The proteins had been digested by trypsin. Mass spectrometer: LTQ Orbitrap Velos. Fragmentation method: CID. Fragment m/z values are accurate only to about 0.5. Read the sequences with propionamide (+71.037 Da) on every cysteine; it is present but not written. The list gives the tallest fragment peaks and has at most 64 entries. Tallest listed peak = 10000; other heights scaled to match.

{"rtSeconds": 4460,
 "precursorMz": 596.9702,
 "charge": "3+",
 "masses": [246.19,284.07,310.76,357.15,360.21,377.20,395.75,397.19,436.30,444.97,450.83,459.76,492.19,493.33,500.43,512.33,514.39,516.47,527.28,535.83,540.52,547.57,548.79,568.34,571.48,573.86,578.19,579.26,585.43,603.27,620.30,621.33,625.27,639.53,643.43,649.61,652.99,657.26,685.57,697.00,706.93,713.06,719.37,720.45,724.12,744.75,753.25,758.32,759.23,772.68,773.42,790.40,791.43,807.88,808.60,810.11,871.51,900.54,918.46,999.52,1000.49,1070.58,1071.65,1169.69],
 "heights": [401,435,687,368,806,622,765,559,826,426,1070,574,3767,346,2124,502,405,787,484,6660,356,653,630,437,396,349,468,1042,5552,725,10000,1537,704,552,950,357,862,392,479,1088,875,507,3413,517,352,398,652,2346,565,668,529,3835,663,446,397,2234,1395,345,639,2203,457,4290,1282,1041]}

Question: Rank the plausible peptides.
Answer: VALLDMDLQAVQDMAR (confidence 99%)

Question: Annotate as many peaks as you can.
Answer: y2 +AR = 246.19 | y3 +M = 377.20 | y4 +D = 492.19 | y5 +Q = 620.30 | y5 2+ = 310.76 | y6 +V = 719.37 | y7 +A = 790.40 | y7 2+ = 395.75 | y8 +Q = 918.46 | y8 2+ = 459.76 | y9 2+ +L = 516.47 | y10 2+ +D = 573.86 | y11 2+ +M = 639.53 | y12 2+ +D = 697.00 | y14 2+ +LL = 810.11 | b5 = 512.33 | b6 +M = 643.43 | b7 +D = 758.32 | b8 +L = 871.51 | b8 2+ = 436.30 | b9 +Q = 999.52 | b9 2+ = 500.43 | b10 +A = 1070.58 | b10 2+ = 535.83 | b11 +V = 1169.69 | b11 2+ = 585.43 | b13 2+ +QD = 706.93 | b15 2+ +MA = 807.88 | y5-NH3 = 603.27 | y7-NH3 = 773.42 | y8-H2O 2+ = 450.83 | y3-NH3 or y6 2+ = 360.21 | y4 isotope = 493.33 | y5 isotope = 621.33 | y6 isotope = 720.45 | b7 isotope = 759.23 | y7 isotope = 791.43 | b9 isotope = 1000.49 | b10 isotope = 1071.65

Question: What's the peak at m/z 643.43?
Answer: m/z 643.43 is identified as b6, representing the first 6 residues (VALLDM), charge 1+.

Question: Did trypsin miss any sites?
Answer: No missed sites.